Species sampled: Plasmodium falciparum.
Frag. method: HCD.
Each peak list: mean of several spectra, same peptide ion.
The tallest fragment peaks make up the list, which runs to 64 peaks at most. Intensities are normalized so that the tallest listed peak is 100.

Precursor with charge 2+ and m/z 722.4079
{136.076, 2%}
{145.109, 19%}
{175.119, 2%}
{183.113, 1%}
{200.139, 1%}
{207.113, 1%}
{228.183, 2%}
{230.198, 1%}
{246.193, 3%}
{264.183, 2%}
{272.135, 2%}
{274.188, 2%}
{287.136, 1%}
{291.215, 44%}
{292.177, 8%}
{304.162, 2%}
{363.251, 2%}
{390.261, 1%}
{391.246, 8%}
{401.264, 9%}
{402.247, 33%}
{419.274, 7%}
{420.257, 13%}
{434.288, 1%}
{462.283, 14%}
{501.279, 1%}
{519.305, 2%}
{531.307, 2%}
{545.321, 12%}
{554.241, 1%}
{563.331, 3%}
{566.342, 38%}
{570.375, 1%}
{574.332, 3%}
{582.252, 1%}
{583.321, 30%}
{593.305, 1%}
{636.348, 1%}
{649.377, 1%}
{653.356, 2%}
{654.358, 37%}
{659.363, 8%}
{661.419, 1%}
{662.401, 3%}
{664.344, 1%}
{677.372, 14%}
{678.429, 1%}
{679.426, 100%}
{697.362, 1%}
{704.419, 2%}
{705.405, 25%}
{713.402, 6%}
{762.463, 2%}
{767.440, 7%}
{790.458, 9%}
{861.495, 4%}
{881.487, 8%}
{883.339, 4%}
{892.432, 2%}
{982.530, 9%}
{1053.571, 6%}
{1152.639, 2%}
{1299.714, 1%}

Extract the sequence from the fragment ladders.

Precursor m/z = 722.4079, charge = 2+, neutral mass = 1442.801 Da.

Reading from the C-terminal end, the y series starts at water plus a proton (19.018):
y1 291.215: +272.197 = K(+144.10)
y2 420.257: +129.042 = E
y3 583.321: +163.064 = Y
y4 654.358: +71.037 = A
y5 767.440: +113.082 = L/I
y6 881.487: +114.047 = N
y7 982.530: +101.043 = T
y8 1053.571: +71.041 = A
y9 1152.639: +99.068 = V
End of the y ladder to MH+: 291.17 = F with the terminal +144.10

Stepping through the b ions from the N-terminus, beginning from a proton (1.007):
b1 292.177: +291.170 = F with the terminal +144.10
b2 391.246: +99.069 = V
b3 462.283: +71.037 = A
b4 563.331: +101.048 = T
b5 677.372: +114.041 = N
b6 790.458: +113.086 = L/I
b7 861.495: +71.037 = A
Delta mass, final b ion to full peptide (MH+ minus water): 564.30 = an open gap

Peptide matched to the spectrum: (+144.10)-FVATNIAYEK(+144.10), computed mass 1442.801 Da. The steps do not tell L from I, so the letters chosen there are not shown by the ladders.

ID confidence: 0.99
Fragment ions: 291.215 y1, 654.358 y4, 402.247 y2-H2O, 583.321 y3, 145.109 cleaved tag, 677.372 b5, 462.283 b3, 420.257 y2, 545.321 b4-H2O, 790.458 b6, 982.530 y7, 292.177 b1, 391.246 b2, 881.487 y6, 659.363 b5-H2O, 767.440 y5, 1053.571 y8, 713.402 prec-H2O(2+), 861.495 b7, 563.331 b4, 274.188 y1-NH3, 1152.639 y9, 264.183 a1, 363.251 a2, 136.076 imm(Y), 762.463 a6, 434.288 a3, 636.348 y4-H2O, 649.377 a5, 287.136 int. ATN